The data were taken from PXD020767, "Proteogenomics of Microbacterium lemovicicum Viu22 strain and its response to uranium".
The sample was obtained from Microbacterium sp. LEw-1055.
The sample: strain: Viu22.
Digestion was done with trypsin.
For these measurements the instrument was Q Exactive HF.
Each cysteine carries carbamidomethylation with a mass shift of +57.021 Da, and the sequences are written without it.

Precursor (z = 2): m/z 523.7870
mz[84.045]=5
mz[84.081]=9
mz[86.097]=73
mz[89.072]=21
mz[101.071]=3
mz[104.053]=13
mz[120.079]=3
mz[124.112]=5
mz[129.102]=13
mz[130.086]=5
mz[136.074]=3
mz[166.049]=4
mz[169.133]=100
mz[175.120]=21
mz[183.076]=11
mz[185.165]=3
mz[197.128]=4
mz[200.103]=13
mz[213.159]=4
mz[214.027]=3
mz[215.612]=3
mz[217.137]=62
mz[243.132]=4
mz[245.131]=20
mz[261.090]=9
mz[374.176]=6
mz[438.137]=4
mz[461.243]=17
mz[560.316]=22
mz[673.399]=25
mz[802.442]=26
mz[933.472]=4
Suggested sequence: LMELVNATR
Estimated probability: 99%
Formula: C44H79N13O14S; Monoisotopic mass: 1045.5590 Da; Intensity explained: 61%; Bond coverage: 6 of 8; Neutral mass: 1045.559 Da; Residues the ladder does not order: N6-T8
Fragment annotation:
84.045 → immonium E-H2O
86.097 → immonium L/I
104.053 → immonium M
175.120 → y1
185.165 → int. LV-CO
213.159 → int. LV
217.137 → a2
243.132 → int. EL
245.131 → b2
261.090 → int. ME
374.176 → b3
461.243 → y4
560.316 → y5
673.399 → y6
802.442 → y7
933.472 → y8